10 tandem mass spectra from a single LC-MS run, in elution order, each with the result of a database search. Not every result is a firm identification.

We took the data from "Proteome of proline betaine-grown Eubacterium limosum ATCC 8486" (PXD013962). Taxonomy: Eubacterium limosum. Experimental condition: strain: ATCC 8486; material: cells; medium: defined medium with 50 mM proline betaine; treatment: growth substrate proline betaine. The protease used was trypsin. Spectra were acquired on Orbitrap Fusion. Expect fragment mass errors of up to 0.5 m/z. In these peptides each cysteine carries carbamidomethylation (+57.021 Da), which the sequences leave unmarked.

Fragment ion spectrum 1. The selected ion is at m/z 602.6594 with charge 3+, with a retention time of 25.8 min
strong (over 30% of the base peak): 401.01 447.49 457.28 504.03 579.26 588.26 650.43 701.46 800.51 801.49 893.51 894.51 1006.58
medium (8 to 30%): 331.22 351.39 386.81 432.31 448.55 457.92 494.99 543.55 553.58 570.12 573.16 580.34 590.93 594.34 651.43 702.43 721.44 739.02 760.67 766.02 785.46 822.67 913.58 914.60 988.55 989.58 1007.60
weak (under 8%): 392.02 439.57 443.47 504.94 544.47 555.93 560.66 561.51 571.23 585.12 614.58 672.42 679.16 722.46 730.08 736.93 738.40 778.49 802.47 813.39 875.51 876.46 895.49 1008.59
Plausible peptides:
- KTETQIVIN[+0.9840]GAAFTSPK: confident, 98%
Bonds covered: 10 of 16 | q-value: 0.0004
Annotated peaks: 331.22 -> y3; 432.31 -> y4; 650.43 -> y6; 721.44 -> y7; 778.49 -> y8; 893.51 -> y9; 447.49 -> y9²⁺; 1006.58 -> y10; 504.03 -> y10²⁺; 553.58 -> y11²⁺; 588.26 -> b5; 701.46 -> b6; 351.39 -> b6²⁺; 800.51 -> b7; 401.01 -> b7²⁺; 913.58 -> b8; 457.28 -> b8²⁺; 543.55 -> b10²⁺; 614.58 -> b12²⁺; 738.40 -> b14²⁺; 875.51 -> y9-H2O; 988.55 -> y10-H2O; 494.99 -> y10-H2O²⁺; 579.26 -> y5 or b11²⁺; 651.43 -> y6 isotope; 702.43 -> b6 isotope; 722.46 -> y7 isotope; 801.49 -> b7 isotope; 894.51 -> y9 isotope; 914.60 -> b8 isotope; 989.58 -> y10-H2O isotope; 1007.60 -> y10 isotope

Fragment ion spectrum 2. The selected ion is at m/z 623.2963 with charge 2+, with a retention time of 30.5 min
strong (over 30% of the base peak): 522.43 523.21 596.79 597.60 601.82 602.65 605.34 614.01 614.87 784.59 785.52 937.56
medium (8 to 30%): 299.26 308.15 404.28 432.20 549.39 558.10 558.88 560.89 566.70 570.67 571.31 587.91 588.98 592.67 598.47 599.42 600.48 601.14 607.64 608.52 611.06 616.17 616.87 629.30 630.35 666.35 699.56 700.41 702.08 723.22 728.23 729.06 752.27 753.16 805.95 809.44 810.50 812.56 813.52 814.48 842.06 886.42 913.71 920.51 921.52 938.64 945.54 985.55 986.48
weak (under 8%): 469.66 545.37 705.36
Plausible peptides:
- FCQGMVFDLK via the M+1 peak: leaning, 75%
Annotated peaks: 522.43 -> y4; 752.27 -> y6; 809.44 -> y7; 937.56 -> y8; 469.66 -> y8²⁺; 549.39 -> y9²⁺; 308.15 -> b2; 723.22 -> b6; 985.55 -> b8; 920.51 -> y8-NH3; 705.36 -> b6-H2O; 614.01 -> p-H2O²⁺; 753.16 -> y6 isotope; 810.50 -> y7 isotope; 938.64 -> y8 isotope

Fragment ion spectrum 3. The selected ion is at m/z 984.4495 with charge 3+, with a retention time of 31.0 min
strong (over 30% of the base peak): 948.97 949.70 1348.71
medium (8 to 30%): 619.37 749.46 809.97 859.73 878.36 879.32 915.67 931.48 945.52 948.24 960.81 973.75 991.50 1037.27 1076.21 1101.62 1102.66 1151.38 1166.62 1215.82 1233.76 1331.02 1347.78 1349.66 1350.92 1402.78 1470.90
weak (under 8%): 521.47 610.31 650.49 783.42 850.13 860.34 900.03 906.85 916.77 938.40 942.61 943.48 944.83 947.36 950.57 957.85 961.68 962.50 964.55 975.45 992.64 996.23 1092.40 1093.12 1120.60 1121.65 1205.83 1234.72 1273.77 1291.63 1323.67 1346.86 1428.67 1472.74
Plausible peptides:
- EAIAQDLGDGKM[+15.9949]EDEVIEIEVEDDGSK via the M+1 peak: fairly confident, 90%
Bonds covered: 10 of 26 | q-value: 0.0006
Annotated peaks: 650.49 -> y6; 749.46 -> y7; 878.36 -> y8; 991.50 -> y9; 1120.60 -> y10; 1233.76 -> y11; 809.97 -> b15²⁺; 859.73 -> b16²⁺; 1037.27 -> b19²⁺; 1101.62 -> b20²⁺; 1151.38 -> b21²⁺; 1215.82 -> b22²⁺; 1331.02 -> b24²⁺; 1402.78 -> b26²⁺; 860.34 -> y8-H2O; 610.31 -> b6-H2O; 992.64 -> y9 isotope; 1234.72 -> y11 isotope

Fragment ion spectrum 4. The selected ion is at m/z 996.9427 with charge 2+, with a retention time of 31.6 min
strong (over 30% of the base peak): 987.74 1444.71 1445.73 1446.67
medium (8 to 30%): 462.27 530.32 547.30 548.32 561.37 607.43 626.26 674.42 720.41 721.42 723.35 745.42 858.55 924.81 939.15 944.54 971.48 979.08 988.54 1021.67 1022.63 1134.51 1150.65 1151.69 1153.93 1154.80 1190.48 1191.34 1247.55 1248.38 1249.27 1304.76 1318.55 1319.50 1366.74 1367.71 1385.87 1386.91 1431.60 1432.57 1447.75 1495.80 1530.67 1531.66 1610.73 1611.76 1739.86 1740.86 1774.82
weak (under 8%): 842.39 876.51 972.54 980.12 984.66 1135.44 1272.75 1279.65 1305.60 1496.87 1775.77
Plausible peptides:
- DHEDESEEYLALVEDAK via the M+1 peak: confident, 99%
Bonds covered: 14 of 16 | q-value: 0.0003
Annotated peaks: 462.27 -> y4; 561.37 -> y5; 674.42 -> y6; 745.42 -> y7; 858.55 -> y8; 1021.67 -> y9; 1150.65 -> y10; 1279.65 -> y11; 1366.74 -> y12; 1495.80 -> y13; 1610.73 -> y14; 1739.86 -> y15; 939.15 -> y16²⁺; 626.26 -> b5; 842.39 -> b7; 971.48 -> b8; 1134.51 -> b9; 1247.55 -> b10; 1318.55 -> b11; 1431.60 -> b12; 1530.67 -> b13; 1774.82 -> b15; 987.74 -> p-H2O²⁺; 972.54 -> b8 isotope; 1022.63 -> y9 isotope; 1135.44 -> b9 isotope; 1151.69 -> y10 isotope; 1319.50 -> b11 isotope; 1432.57 -> b12 isotope; 1496.87 -> y13 isotope; 1531.66 -> b13 isotope; 1611.76 -> y14 isotope; 1740.86 -> y15 isotope; 1775.77 -> b15 isotope

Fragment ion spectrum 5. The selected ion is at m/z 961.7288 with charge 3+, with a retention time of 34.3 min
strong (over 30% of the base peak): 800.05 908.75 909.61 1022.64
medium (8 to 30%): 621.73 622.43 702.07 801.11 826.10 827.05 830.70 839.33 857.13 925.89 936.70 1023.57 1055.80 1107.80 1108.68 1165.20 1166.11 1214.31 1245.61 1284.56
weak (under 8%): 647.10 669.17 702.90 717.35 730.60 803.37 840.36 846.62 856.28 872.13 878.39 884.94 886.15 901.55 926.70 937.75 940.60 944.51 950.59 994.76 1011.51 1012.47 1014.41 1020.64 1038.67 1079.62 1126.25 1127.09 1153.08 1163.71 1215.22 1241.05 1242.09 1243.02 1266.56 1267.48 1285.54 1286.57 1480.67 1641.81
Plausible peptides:
- DDYCDGLGDCLPVCPEDAIHFEER via the M+1 peak: fairly confident, 90%
Bonds covered: 9 of 23 | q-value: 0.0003
Annotated peaks: 717.35 -> y5; 901.55 -> y7; 621.73 -> y10²⁺; 702.07 -> y11²⁺; 800.05 -> y13²⁺; 936.70 -> y15²⁺; 1022.64 -> y17²⁺; 1107.80 -> y19²⁺; 1165.20 -> y20²⁺; 669.17 -> b5; 839.33 -> b7; 1011.51 -> b9; 1284.56 -> b11; 1480.67 -> b13; 878.39 -> b8-H2O; 1266.56 -> b11-H2O; 830.70 -> y6 or y21³⁺; 1012.47 -> b9 isotope; 1285.54 -> b11 isotope

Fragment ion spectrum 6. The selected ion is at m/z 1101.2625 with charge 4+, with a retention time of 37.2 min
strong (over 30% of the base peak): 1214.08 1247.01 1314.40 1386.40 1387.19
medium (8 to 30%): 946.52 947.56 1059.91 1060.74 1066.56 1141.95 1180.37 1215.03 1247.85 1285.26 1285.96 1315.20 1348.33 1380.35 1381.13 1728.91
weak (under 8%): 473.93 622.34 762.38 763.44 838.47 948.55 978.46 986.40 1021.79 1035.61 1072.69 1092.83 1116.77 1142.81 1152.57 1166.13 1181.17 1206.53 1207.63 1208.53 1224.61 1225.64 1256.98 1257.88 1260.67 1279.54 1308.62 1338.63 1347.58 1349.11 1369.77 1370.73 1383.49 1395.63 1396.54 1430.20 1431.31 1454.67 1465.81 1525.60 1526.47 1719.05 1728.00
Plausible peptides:
- LMDTSDVTDFVNNSAYDTPDLDKTKEDFYLPQVAMCLK via the M+2 peak: fairly confident, 95%
Bonds covered: 13 of 37 | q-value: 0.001
Annotated peaks: 622.34 -> y5; 946.52 -> y8; 473.93 -> y8²⁺; 1369.77 -> y11; 1314.40 -> y22²⁺; 1395.63 -> y23²⁺; 1141.95 -> y29³⁺; 1180.37 -> y30³⁺; 1247.01 -> y32³⁺; 1285.26 -> y33³⁺; 1386.40 -> y36³⁺; 762.38 -> b7; 978.46 -> b9; 1224.61 -> b11; 1338.63 -> b12; 1728.00 -> b30²⁺; 1059.91 -> y27³⁺ or y9; 1380.35 -> y36-H2O³⁺ or y36-NH3³⁺; 763.44 -> b7 isotope; 947.56 -> y8 isotope; 1225.64 -> b11 isotope; 1370.73 -> y11 isotope

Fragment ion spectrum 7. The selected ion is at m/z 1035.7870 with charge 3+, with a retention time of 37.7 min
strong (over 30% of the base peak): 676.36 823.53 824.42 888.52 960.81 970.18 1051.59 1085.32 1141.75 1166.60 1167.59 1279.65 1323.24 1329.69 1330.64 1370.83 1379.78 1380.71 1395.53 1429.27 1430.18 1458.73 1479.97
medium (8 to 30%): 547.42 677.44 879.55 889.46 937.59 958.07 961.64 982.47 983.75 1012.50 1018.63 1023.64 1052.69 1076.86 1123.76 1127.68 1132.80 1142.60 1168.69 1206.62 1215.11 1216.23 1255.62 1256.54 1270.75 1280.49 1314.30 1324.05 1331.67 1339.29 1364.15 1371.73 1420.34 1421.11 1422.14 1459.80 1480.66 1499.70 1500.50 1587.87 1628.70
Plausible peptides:
- EWLSNRDEDQDEEEYDDIFESLVTK via the M+1 peak: fairly confident, 90%
Bonds covered: 14 of 24 | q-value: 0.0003
Annotated peaks: 547.42 -> y5; 676.36 -> y6; 823.53 -> y7; 1051.59 -> y9; 1166.60 -> y10; 1329.69 -> y11; 1458.73 -> y12; 1587.87 -> y13; 1395.53 -> y23²⁺; 888.52 -> b14²⁺; 970.18 -> b15²⁺; 1085.32 -> b17²⁺; 1141.75 -> b18²⁺; 1215.11 -> b19²⁺; 1279.65 -> b20²⁺; 1323.24 -> b21²⁺; 1379.78 -> b22²⁺; 1429.27 -> b23²⁺; 1479.97 -> b24²⁺; 1012.50 -> b8-H2O; 1255.62 -> b10-H2O; 1628.70 -> b13-H2O; 879.55 -> b14-H2O²⁺; 1018.63 -> b16-H2O²⁺; 1270.75 -> b20-H2O²⁺; 1370.83 -> b22-H2O²⁺; 1420.34 -> b23-H2O²⁺; 824.42 -> y7 isotope; 1052.69 -> y9 isotope; 1167.59 -> y10 isotope; 1330.64 -> y11 isotope; 1459.80 -> y12 isotope

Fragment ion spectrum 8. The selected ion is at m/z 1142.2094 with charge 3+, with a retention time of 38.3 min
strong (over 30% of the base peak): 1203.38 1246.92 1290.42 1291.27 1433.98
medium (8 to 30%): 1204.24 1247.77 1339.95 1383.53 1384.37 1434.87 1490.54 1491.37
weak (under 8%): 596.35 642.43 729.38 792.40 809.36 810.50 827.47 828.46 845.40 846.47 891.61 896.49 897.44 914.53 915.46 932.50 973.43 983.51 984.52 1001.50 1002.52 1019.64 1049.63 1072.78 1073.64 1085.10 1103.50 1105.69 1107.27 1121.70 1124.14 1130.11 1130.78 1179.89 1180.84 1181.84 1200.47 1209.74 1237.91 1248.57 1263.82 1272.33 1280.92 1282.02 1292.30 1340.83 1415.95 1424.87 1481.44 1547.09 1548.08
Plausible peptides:
- GNCILTSVSSPYSLYNAEIASFTTGDLYDHK via the M+1 peak: tentative, 55%
- GNCILTSVSSPYSLYN[+0.9840]AEIASFTTGDLYDHK: doubtful, 30%
A deamidated peptide is hard to tell from a heavier isotope of the unmodified one.
Annotated peaks (first sequence): 1049.63 -> y9; 1203.38 -> y21²⁺; 1246.92 -> y22²⁺; 1290.42 -> y23²⁺; 1339.95 -> y24²⁺; 1383.53 -> y25²⁺; 1433.98 -> y26²⁺; 1490.54 -> y27²⁺; 845.40 -> b8; 932.50 -> b9; 1019.64 -> b10; 827.47 -> b8-H2O; 1001.50 -> b10-H2O; 1105.69 -> b21-H2O²⁺; 846.47 -> b8 isotope

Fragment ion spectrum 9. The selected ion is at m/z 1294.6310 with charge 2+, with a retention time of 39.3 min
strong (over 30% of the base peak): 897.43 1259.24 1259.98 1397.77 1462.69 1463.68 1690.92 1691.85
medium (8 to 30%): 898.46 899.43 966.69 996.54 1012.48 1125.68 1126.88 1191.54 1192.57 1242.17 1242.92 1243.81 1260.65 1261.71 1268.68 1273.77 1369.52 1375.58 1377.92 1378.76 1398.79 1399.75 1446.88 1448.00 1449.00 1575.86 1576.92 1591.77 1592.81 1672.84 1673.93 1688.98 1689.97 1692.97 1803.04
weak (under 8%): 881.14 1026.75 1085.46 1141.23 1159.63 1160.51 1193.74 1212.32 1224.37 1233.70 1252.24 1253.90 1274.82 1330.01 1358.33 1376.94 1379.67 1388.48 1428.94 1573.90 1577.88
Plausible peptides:
- GEDQIGDAILLSDTYVPVEDFYK via the M+1 peak: fairly confident, 90%
Bonds covered: 8 of 22 | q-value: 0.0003
Annotated peaks: 897.43 -> y7; 996.54 -> y8; 1159.63 -> y9; 1260.65 -> y10; 1375.58 -> y11; 1462.69 -> y12; 1575.86 -> y13; 1688.98 -> y14; 1012.48 -> b10; 1125.68 -> b11; 1428.94 -> b14; 1591.77 -> b15; 1690.92 -> b16; 1573.90 -> b15-H2O; 1672.84 -> b16-H2O; 898.46 -> y7 isotope; 1261.71 -> y10 isotope; 1463.68 -> y12 isotope; 1576.92 -> y13 isotope; 1673.93 -> b16-H2O isotope; 1689.97 -> y14 isotope; 1691.85 -> b16 isotope

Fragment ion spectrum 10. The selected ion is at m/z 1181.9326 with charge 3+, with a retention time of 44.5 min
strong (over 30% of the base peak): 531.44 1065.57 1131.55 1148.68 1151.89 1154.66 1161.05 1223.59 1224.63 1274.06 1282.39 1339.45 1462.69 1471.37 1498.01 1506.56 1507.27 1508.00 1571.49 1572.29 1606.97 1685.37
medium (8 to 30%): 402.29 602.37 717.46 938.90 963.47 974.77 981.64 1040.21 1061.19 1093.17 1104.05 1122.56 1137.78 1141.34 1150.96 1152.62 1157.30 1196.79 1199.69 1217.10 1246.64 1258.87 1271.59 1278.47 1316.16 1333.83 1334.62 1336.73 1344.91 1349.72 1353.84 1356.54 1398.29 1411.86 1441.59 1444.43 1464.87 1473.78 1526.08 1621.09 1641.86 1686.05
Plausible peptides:
- VLDDHGLSASQLTISDEALLQIIEDYTAEAGVR via the M+1 peak: fairly confident, 85%
Bonds covered: 12 of 32
Annotated peaks: 402.29 -> y4; 531.44 -> y5; 602.37 -> y6; 981.64 -> y9; 1223.59 -> y11; 1336.73 -> y12; 1464.87 -> y13; 1353.84 -> y25²⁺; 1148.68 -> y32³⁺; 1040.21 -> b20²⁺; 1161.05 -> b22²⁺; 1217.10 -> b23²⁺; 1339.45 -> b25²⁺; 1471.37 -> b27²⁺; 1506.56 -> b28²⁺; 1571.49 -> b29²⁺; 1606.97 -> b30²⁺; 963.47 -> y9-H2O; 1344.91 -> y25-H2O²⁺; 974.77 -> b19-H2O²⁺; 1411.86 -> b26-H2O²⁺; 1498.01 -> b28-H2O²⁺; 1104.05 -> b21²⁺ or y20²⁺; 1224.63 -> y11 isotope